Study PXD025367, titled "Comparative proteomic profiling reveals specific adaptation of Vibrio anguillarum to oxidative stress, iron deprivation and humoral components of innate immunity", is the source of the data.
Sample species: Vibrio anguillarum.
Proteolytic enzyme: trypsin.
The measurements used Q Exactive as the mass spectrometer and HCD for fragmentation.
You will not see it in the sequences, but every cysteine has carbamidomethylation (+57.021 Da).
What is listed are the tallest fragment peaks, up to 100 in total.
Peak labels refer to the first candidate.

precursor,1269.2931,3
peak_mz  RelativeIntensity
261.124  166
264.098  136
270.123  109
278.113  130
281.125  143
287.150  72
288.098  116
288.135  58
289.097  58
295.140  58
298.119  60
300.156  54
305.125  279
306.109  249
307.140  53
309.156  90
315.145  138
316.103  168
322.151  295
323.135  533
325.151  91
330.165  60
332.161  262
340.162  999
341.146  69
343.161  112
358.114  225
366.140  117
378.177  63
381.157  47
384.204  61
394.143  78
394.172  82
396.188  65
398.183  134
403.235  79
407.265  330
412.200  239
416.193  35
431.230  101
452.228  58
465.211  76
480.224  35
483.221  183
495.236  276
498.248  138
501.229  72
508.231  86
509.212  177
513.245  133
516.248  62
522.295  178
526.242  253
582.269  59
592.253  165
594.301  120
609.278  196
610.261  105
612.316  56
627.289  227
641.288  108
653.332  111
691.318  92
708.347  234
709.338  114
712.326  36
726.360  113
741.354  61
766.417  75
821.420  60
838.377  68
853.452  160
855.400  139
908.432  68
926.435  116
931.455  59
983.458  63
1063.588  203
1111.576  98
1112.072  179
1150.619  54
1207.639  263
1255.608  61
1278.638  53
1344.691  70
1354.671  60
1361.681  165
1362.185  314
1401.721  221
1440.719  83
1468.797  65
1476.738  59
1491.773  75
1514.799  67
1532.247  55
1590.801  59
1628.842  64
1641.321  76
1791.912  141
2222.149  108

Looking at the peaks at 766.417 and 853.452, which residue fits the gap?
gap=87.035; residue=serine (S); residue mass=87.032

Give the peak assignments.
y3 +FIK 407.265
y4 +D 522.295
y5 +M 653.332
y6 +L 766.417
y7 +S 853.452
y9 +PI 1063.588
y10 +S 1150.619
y11 +G 1207.639
y12 +H 1344.691
y13 +G 1401.721
y14 +I 1514.799
y15 +N 1628.842
y16 +Y 1791.912
y20 2222.149
y20++ 1111.576
y26++ 1361.681
y28++ +GT 1440.719
b3 +NPQ 340.162
b4 +W 526.242
b5 +T 627.289
b6 +V 726.360
b7 +E 855.400
b8 +A 926.435
b9 +G 983.458
y30-NH3++ 1532.247
b3-H2O 322.151
b3-NH3 323.135
b4-H2O 508.231
b4-NH3 509.212
b5-H2O 609.278
b5-NH3 610.261
b6-H2O 708.347
b7-NH3 838.377
b8-H2O 908.432
a4 498.248
int. PY 261.124
int. WT-H2O 270.123
int. YN 278.113
int. QW-CO 287.150
int. WT 288.135
int. VEA 300.156
int. QW 315.145
int. TVE 330.165
int. APY 332.161
int. PASS 343.161
int. MDF 394.143
int. QWT-H2O 398.183
int. PQW 412.200
int. QWT 416.193
int. PYAV 431.230
int. PASSSA 501.229
int. PQWT 513.245
int. WTVE 516.248
int. PQWTV 612.316
int. PQWTVE 741.354
y20++ 13C 1112.072
y26++ 13C 1362.185

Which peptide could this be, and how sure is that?
#1 NPQWTVEAGTPASSSAPYAVYNIGHGSPISLMDFIK: 99%

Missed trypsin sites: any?
The peptide contains none.

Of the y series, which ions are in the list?
y3, y4, y5, y6, y7, y9, y10, y11, y12, y13, y14, y15, y16, y20, y26 and y28.

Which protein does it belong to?
NAD-dependent epimerase (EAY07_07390, A0AAW4AQW9), residues 238 to 273; the same sequence is also encoded elsewhere (other genes: 1).